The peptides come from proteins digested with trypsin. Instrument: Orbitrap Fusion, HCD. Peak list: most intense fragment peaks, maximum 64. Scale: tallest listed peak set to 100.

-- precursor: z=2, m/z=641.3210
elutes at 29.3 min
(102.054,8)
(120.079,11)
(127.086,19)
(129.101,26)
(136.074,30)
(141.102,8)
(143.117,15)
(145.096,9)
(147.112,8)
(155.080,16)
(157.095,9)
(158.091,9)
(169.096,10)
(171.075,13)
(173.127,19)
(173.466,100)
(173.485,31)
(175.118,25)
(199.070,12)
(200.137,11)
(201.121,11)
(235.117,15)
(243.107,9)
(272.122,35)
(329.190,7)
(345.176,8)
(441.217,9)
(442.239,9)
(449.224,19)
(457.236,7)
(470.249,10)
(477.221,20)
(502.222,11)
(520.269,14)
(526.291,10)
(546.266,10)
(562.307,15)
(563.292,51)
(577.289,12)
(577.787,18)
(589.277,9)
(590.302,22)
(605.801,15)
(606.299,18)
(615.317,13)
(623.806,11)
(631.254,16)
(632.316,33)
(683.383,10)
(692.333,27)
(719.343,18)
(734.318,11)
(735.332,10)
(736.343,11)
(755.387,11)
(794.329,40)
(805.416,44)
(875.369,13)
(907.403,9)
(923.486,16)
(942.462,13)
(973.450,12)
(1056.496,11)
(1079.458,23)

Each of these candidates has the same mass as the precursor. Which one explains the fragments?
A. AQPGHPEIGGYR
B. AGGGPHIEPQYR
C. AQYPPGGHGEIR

Select B (AGGGPHIEPQYR). Matching the b and y ions to the spectrum gives 2 for A, 11 for B and 2 for C.

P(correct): 0.99
Annotated peaks:
102.054: imm E
136.074: imm Y
158.091: a3
175.118: y1
243.107: b4
449.224: a6
477.221: b6
520.269: y8²⁺
546.266: y4-NH3
562.307: a7
563.292: y4
577.289: y10²⁺
590.302: b7
605.801: y11²⁺
606.299: y11²⁺+i
632.316: parent-H2O²⁺
692.333: y5
719.343: b8
805.416: y6